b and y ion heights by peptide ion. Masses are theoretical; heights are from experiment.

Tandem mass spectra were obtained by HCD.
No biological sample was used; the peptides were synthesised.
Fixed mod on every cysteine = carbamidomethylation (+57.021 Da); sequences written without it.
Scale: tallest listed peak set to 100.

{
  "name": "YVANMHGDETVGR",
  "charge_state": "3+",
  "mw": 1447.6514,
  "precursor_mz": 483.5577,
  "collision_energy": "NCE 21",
  "Mz": [175.119,263.139,334.176,358.663,432.257,435.707,501.227,558.249,561.299,593.767,643.301,733.348,870.406],
  "RelativeIntensity": [1,12,1,1,1,2,2,4,1,100,14,3,1],
  "assignment": ["y1","b2","b3","b6^2","y4","y8^2","y9^2","y10^2","y5","y11^2","y12^2","y7","y8"]
}

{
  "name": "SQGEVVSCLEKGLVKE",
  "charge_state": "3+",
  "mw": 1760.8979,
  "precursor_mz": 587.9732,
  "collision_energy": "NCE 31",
  "Mz": [148.060,216.098,273.119,276.155,375.224,402.162,501.230,538.294,545.329,581.810,631.345,637.806,673.424,680.879,745.400,773.911,802.467,915.551,1075.582,1162.614,1261.682],
  "RelativeIntensity": [18,62,12,34,5,5,1,6,7,29,35,2,7,27,18,100,9,6,6,20,4],
  "assignment": ["y1","b2","b3","y2","y3","b4","b5","y9^2","y5","y10^2","y11^2","b12^2","y6","y12^2","y13^2","y14^2","y7","y8","y9","y10","y11"]
}

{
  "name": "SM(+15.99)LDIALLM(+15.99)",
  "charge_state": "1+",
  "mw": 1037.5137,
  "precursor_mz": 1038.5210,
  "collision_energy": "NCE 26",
  "Mz": [166.053,235.075,279.137,348.159,392.221,463.186,463.258,576.270,576.343,647.307,691.370,760.391,804.454,873.475],
  "RelativeIntensity": [10,8,18,6,14,31,30,25,5,76,2,100,4,45],
  "assignment": ["y1","b2","y2","b3","y3","b4","y4","b5","y5","b6","y6","b7","y7","b8"]
}

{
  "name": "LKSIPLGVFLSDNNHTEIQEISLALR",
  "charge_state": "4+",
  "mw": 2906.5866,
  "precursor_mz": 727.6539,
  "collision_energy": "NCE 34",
  "Mz": [175.119,242.186,270.181,288.203,336.724,359.240,404.768,442.302,465.274,472.324,559.356,672.440,705.391,709.461,801.483,808.529,818.446,819.434,850.458,860.466,876.947,920.463,929.541,933.491,977.005,990.033,1050.540,1171.668,1272.716],
  "RelativeIntensity": [35,5,10,12,3,22,5,14,6,25,100,37,14,21,39,39,5,11,14,7,16,55,26,20,29,10,18,11,16],
  "assignment": ["y1","b2","b5^2","y2","y6^2","y3","b8^2","b4","y8^2","y4","y5","y6","y12^2","b7","y7","b8","b15^2","y14^2","b23^3","y23^3","y15^2","y16^2","y8","b17^2","y17^2","b18^2","y18^2","y10","y11"]
}

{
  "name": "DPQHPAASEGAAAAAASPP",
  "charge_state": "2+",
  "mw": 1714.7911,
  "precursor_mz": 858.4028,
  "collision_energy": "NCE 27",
  "Mz": [116.071,213.123,300.155,478.204,566.755,602.273,637.792,673.310,708.829,717.331,752.345,752.363,800.871,800.889,933.406,1061.465,1132.502,1203.539,1274.576,1345.613,1416.650,1503.682],
  "RelativeIntensity": [4,100,10,2,5,9,15,14,4,3,3,3,2,2,2,1,4,4,3,2,7,28],
  "assignment": ["y1","y2","y3","b4","b12^2","b13^2","b14^2","b15^2","b16^2","b7","b17^2","y17^2","b18^2","y18^2","b9","b11","b12","b13","b14","b15","b16","b17"]
}

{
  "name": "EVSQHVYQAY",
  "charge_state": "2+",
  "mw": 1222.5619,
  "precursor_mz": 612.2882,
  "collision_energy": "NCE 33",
  "Mz": [182.081,229.118,253.118,581.268,680.336,780.367,843.400,971.458,995.458,1042.495],
  "RelativeIntensity": [100,9,31,32,37,4,29,23,8,9],
  "assignment": ["y1","b2","y2","b5","b6","y6","b7","b8","y8","b9"]
}